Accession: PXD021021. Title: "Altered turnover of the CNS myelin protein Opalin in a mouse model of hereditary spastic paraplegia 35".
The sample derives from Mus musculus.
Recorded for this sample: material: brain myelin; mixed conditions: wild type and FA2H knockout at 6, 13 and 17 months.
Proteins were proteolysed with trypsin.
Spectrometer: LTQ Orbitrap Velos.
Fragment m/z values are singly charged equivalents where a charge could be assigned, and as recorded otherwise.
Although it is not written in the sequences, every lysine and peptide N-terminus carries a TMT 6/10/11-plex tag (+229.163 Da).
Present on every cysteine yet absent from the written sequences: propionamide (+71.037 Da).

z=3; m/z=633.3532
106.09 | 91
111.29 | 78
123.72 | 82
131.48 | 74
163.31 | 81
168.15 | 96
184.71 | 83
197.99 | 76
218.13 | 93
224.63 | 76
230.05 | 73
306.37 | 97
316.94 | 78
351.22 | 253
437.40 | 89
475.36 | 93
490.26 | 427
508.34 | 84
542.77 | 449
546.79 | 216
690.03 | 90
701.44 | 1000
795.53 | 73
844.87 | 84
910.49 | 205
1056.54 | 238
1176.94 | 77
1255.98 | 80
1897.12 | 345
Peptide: VVTHEDCIPEVK
Confidence in the match: very likely, 90%
Monoisotopic mass: 1897.0385 Da; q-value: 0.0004; Observed mass: 1897.038 Da
Fragment ions: y4 = 701.44 | y4++ = 351.22 | b6 = 910.49 | b7++ = 542.77